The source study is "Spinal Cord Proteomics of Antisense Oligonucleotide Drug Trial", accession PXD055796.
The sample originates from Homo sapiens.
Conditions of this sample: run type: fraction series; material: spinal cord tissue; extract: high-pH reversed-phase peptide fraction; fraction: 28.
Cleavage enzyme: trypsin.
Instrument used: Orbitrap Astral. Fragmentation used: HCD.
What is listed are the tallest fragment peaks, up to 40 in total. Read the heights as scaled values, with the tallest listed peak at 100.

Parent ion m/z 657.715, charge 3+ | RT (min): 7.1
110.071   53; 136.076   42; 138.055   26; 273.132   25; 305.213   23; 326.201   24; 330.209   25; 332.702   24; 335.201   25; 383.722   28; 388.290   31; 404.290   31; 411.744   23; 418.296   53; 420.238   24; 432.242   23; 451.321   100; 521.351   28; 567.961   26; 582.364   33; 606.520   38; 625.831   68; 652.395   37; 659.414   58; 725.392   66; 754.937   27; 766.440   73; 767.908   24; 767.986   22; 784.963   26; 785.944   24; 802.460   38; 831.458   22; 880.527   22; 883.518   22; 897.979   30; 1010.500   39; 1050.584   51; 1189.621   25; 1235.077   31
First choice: [TMTpro]-ALYNIGNVYHAK[TMTpro] (50%); alternatively [TMTpro]-ALYNLGNVYHAK[TMTpro] (50%)
Mass alone cannot separate the I and L versions.
Precursor neutral mass: 1970.123 Da
Peak labels (best match):
- 451.321: y1 +K[TMTpro]
- 659.414: y3 +HA
- 330.209: y3++
- 411.744: y4++ +Y
- 652.395: b3 +[TMTpro]-ALY
- 766.440: b4 +N
- 1050.584: b7 +IGN
- 725.392: b10++ +VYH
- 110.071: Imm-H
- 136.076: Imm-Y
- 305.213: intact tag